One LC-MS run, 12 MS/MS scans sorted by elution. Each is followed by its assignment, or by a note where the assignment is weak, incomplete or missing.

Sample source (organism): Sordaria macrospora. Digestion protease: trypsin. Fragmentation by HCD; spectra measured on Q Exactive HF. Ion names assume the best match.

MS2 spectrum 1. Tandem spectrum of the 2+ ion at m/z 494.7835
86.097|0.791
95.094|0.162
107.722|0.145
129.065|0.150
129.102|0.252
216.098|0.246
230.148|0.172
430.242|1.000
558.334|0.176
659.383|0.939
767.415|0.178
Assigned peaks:
430.242 y4
659.383 y6 +TK
129.065 b2 +AG
216.098 b3 +S
558.334 b6 +ITK
230.148 TK internal
86.097 immonium L/I
Interpretation: AGSITKPSAR via the M+1 peak, probability 80%

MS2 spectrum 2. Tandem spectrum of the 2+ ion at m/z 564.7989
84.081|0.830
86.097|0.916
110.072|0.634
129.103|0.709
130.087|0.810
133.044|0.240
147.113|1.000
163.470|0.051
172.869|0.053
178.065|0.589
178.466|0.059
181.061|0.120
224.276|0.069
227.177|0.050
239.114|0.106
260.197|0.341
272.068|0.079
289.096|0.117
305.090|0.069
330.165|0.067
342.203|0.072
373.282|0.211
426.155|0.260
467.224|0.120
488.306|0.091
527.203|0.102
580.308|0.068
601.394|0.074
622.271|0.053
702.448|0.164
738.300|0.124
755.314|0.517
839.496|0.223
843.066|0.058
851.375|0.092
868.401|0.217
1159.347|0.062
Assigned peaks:
147.113 y1 +K
260.197 y2 +L
373.282 y3 +L
488.306 y4 +D
601.394 y5 +I
702.448 y6 +T
839.496 y7 +H
289.096 b2 +C(+57.02)Q
426.155 b3 +H
527.203 b4 +T
755.314 b6 +ID
868.401 b7 +L
129.103 y1-H2O
130.087 y1-NH3
272.068 b2-NH3
622.271 b5-H2O
738.300 b6-NH3
851.375 b7-NH3
133.044 a1
227.177 LL internal
239.114 HT internal
330.165 TID internal
342.203 IDL internal
467.224 HTID internal
84.081 immonium K-NH3
86.097 immonium L/I
110.072 immonium H
Interpretation: C(+57.02)QHTIDLLK via the M+1 peak, probability 99%
Intensity explained: 87%

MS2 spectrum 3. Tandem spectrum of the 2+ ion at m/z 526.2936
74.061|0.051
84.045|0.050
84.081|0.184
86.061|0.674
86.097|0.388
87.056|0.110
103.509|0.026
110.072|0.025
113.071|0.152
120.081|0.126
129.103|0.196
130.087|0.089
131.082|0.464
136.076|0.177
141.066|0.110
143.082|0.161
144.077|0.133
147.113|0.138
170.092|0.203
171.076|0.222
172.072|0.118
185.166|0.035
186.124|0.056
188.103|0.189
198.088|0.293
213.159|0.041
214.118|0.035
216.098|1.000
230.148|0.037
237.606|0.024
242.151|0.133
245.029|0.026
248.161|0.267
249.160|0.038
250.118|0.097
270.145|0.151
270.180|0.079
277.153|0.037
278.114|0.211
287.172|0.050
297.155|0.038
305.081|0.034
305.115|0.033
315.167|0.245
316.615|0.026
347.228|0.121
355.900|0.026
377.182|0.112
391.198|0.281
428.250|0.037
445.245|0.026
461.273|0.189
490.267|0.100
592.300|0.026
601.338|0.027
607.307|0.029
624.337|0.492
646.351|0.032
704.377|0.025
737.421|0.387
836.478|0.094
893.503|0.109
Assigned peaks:
147.113 y1 +K
248.161 y2 +T
347.228 y3 +V
461.273 y4 +N
624.337 y5 +Y
737.421 y6 +I
893.503 y8 +GV
216.098 b2 +(+57.02)-TG
315.167 b3 +V
428.250 b4 +I
129.103 y1-H2O
130.087 y1-NH3
230.148 y2-H2O
607.307 y5-NH3
198.088 b2-H2O
297.155 b3-H2O
131.082 a1
188.103 a2
287.172 a3
185.166 VI-CO internal
186.124 NV-CO internal
213.159 VI internal
214.118 NV internal
249.160 IY-CO internal
250.118 YN-CO internal
270.180 GVI internal
277.153 IY internal
278.114 YN internal
377.182 YNV internal
391.198 IYN internal
490.267 VIYN internal
74.061 immonium T
84.081 immonium K-NH3
86.097 immonium L/I
87.056 immonium N
136.076 immonium Y
Interpretation: (+57.02)-TGVIYNVTK, probability 85%
Intensity explained: 70%

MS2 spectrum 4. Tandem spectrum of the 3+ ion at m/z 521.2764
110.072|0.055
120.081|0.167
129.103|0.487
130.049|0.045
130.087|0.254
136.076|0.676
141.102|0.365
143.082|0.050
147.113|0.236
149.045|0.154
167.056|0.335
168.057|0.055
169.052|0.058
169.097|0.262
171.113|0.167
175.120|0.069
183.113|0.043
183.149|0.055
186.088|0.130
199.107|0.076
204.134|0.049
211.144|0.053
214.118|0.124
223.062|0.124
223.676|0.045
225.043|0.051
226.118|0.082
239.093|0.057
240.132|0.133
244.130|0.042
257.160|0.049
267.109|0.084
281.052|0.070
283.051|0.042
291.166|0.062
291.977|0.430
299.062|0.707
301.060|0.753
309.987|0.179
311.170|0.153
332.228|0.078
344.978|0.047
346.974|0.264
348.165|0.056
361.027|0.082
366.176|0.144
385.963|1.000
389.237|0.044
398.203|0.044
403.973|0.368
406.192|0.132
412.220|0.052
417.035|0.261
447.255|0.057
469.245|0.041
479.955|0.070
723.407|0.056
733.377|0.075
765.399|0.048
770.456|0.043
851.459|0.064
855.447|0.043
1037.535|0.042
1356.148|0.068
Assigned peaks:
147.113 y1 +K
332.228 y2 +K(+57.02)
447.255 y3 +D
723.407 y5 +YI
851.459 y6 +Q
1037.535 y8 +EG
199.107 b2 +TP
412.220 b5 +AAA
129.103 y1-H2O
130.087 y1-NH3
171.113 a2
136.076 immonium Y
Interpretation: TPAAAIEGQYIDK(+57.02)K, probability 60%; or TPAAAIEGQYID(+57.02)KK, probability 15%
The site of the modification is ambiguous.

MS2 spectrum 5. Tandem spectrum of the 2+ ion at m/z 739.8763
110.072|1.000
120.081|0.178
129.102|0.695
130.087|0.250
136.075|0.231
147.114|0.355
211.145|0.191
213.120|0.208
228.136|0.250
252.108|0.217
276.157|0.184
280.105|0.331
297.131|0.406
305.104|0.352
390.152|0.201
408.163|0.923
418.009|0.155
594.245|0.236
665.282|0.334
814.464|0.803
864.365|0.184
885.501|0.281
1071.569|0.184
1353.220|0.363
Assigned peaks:
147.114 y1 +K
276.157 y2 +E
814.464 y7
885.501 y8 +A
1071.569 y9 +W
280.105 b2 +(+27.99)-NH
408.163 b3 +Q
594.245 b4 +W
665.282 b5 +A
129.102 y1-H2O
130.087 y1-NH3
390.152 b3-H2O
252.108 a2
228.136 LN internal
110.072 immonium H
Interpretation: (+27.99)-NHQWAPTLNIEK, probability 85%
Intensity explained: 73%

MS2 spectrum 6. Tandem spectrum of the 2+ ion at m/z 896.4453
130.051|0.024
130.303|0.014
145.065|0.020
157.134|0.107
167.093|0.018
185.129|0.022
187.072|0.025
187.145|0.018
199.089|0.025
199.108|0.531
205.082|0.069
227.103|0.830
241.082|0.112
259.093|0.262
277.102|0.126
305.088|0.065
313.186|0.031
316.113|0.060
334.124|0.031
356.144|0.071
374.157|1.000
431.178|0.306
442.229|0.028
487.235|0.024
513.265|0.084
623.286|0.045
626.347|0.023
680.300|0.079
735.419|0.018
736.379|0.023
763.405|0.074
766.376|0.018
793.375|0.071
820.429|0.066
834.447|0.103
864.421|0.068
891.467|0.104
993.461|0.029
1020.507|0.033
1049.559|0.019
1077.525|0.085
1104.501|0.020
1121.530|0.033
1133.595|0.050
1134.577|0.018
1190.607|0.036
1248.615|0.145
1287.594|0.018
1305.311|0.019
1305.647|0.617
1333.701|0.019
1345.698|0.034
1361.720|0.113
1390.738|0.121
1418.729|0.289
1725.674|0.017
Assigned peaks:
277.102 y2 +EE
374.157 y3 +P
487.235 y4 +I
185.129 b2 +AI
313.186 b3 +Q
442.229 b4 +E
513.265 b5 +A
626.347 b6 +I
763.405 b7 +H
834.447 b8 +A
891.467 b9 +G
1020.507 b10 +E
1133.595 b11 +I
1305.647 b12 +D(+57.02)
1418.729 b13 +I
130.051 y1-H2O
259.093 y2-H2O
356.144 y3-H2O
157.134 a2
735.419 a7
1390.738 a13
187.072 GE internal
199.108 PE-CO internal
227.103 PE internal
Interpretation: AIQEAIHAGEID(+57.02)IPEE, probability 50%; or AIQEAIHAGE(+57.02)IDIPEE, probability 20%
The site of the modification is ambiguous.

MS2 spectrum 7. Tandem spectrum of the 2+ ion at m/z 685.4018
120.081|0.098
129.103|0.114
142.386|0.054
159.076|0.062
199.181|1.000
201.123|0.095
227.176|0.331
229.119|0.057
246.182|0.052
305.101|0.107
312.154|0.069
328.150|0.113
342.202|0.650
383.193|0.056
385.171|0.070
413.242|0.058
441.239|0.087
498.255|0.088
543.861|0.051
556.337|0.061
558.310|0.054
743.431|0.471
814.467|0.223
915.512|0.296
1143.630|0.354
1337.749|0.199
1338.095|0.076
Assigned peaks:
246.182 y2 +VK
743.431 y6
814.467 y7 +A
915.512 y8 +T
1143.630 y10 +DL
227.176 b2 +LI
342.202 b3 +D
556.337 b5 +LT
129.103 y1-H2O
199.181 a2
201.123 ID-CO internal
229.119 ID internal
385.171 PTE(+57.02) internal
498.255 PTE(+57.02)I internal
Interpretation: LIDLTAPTE(+57.02)IVK, probability 70%

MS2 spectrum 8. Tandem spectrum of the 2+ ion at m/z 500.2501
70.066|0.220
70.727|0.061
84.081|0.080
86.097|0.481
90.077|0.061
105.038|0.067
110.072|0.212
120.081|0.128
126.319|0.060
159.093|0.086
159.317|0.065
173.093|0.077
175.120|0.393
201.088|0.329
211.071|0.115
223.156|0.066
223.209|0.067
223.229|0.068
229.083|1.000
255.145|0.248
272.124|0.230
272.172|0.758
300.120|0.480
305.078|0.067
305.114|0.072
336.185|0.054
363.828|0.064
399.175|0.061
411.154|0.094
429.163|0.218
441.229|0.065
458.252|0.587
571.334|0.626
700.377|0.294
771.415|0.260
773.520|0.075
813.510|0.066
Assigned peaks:
175.120 y1 +R
272.172 y2 +P
458.252 y3 +W
571.334 y4 +L
700.377 y5 +E
771.415 y6 +A
229.083 b2 +(+27.99)-EA
300.120 b3 +A
429.163 b4 +E
255.145 y2-NH3
441.229 y3-NH3
211.071 b2-H2O
411.154 b4-H2O
201.088 a2
272.124 a3
70.066 immonium P
86.097 immonium L/I
159.093 immonium W
Interpretation: (+27.99)-EAAELWPR, probability 90%
Intensity explained: 82%

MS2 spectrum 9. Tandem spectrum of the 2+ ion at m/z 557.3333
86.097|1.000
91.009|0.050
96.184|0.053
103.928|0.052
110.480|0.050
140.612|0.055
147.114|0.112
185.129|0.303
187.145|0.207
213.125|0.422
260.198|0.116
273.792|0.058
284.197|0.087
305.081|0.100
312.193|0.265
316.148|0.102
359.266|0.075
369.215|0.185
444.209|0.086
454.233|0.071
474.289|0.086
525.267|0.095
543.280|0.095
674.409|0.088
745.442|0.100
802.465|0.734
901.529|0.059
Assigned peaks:
147.114 y1 +K
260.198 y2 +I
359.266 y3 +V
474.289 y4 +D
674.409 y6 +SL
745.442 y7 +A
802.465 y8 +G
901.529 y9 +V
213.125 b2 +(+27.99)-AI
312.193 b3 +V
369.215 b4 +G
185.129 a2
284.197 a3
86.097 immonium L/I
Interpretation: (+27.99)-AIVGASLDVIK, probability 90%
Intensity explained: 77%

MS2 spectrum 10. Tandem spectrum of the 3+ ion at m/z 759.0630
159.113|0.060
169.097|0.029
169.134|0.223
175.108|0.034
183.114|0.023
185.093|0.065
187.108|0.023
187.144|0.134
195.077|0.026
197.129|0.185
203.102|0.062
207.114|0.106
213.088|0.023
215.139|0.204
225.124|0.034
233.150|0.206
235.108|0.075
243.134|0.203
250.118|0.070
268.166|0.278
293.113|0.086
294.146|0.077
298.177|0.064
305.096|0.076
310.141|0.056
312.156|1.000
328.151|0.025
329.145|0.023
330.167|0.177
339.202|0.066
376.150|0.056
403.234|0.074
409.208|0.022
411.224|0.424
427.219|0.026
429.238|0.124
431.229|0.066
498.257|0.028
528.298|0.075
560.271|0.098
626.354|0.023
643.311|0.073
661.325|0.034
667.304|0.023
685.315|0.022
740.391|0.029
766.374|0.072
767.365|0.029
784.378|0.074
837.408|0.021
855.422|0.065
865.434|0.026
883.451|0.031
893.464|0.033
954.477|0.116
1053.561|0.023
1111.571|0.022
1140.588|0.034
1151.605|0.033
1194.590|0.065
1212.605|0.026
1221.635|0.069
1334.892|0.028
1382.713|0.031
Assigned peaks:
233.150 y2 +TI
893.464 y8
243.134 b2 +(+27.99)-TI
330.167 b3 +S
429.238 b4 +V
528.298 b5 +V
1111.571 b10
1212.605 b11 +T
1382.713 b13 +VA
740.391 b14^2 +P
865.434 y16-H2O^2
225.124 b2-H2O
312.156 b3-H2O
411.224 b4-H2O
1194.590 b11-H2O
215.139 a2
159.113 SV-CO internal
169.097 AP internal
169.134 PV-CO internal
175.108 TT-CO internal
185.093 TT-H2O internal
187.108 SV internal
197.129 PV internal
203.102 TT internal
207.114 AY-CO internal
235.108 AY internal
268.166 VAP internal
293.113 YE internal
310.141 PET-H2O internal
328.151 PET internal
329.145 VDN internal
339.202 APVA internal
427.219 PETV internal
431.229 PVAY internal
498.257 PETVA internal
560.271 PVAYE internal
661.325 PVAYET internal
Interpretation: (+27.99)-TISVVDNKPETVAPVAYETTI, probability 40%

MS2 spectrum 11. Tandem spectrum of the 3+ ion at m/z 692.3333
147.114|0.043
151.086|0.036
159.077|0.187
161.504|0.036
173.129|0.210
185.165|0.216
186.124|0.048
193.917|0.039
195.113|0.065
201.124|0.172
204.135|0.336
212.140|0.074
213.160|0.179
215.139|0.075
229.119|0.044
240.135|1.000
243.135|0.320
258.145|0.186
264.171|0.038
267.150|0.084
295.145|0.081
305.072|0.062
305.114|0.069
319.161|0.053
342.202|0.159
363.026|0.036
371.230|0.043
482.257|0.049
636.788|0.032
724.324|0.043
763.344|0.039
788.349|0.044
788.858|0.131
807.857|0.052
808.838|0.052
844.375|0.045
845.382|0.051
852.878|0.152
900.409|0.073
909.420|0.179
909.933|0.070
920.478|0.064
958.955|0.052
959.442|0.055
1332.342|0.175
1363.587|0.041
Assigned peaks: -
Interpretation: none found

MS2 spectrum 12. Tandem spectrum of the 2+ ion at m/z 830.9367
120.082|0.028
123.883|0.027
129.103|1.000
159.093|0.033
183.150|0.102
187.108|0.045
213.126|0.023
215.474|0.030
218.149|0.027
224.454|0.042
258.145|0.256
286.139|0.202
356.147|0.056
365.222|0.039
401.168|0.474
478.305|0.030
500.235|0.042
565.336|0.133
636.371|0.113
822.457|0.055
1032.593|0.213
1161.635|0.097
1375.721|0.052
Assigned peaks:
218.149 y2 +AK
365.222 y3 +F
478.305 y4 +L
565.336 y5 +S
636.371 y6 +A
822.457 y7 +W
1032.593 y9 +PI
1161.635 y10 +E
1375.721 y12 +DV
286.139 b2 +(+57.02)-VE
401.168 b3 +D
500.235 b4 +V
129.103 a1
258.145 a2
120.082 immonium F
159.093 immonium W
Interpretation: (+57.02)-VEDVEPIWASLFAK, probability 45%; or VE(+57.02)DVEPIWASLFAK, probability 30%
The site of the modification is ambiguous.